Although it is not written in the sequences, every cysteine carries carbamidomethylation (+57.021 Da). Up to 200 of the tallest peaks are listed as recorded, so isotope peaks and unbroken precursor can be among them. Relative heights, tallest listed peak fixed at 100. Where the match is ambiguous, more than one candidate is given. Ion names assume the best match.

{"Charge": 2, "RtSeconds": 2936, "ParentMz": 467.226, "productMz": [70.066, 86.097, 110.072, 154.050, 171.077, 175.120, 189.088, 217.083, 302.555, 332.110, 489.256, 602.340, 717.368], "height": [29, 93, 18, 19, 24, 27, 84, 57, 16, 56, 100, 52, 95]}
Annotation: {"86.097": "immonium L/I", "175.120": "y1", "189.088": "a2", "217.083": "b2", "332.110": "b3", "489.256": "y4", "602.340": "y5", "717.368": "y6"}
Candidates:
#1 SEDLGWAR, secure
Elemental formula: C40H60N12O14
Bonds covered: 4 of 7
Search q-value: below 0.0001
Neutral mass: 932.437 Da
Order not shown by the fragments: S1-E2, G5-A7

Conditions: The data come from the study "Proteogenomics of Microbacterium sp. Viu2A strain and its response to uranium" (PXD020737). Species sampled: Microbacterium sp. Sample conditions: strain: Viu2A. Proteins were digested with trypsin. MS/MS acquired on Q Exactive HF.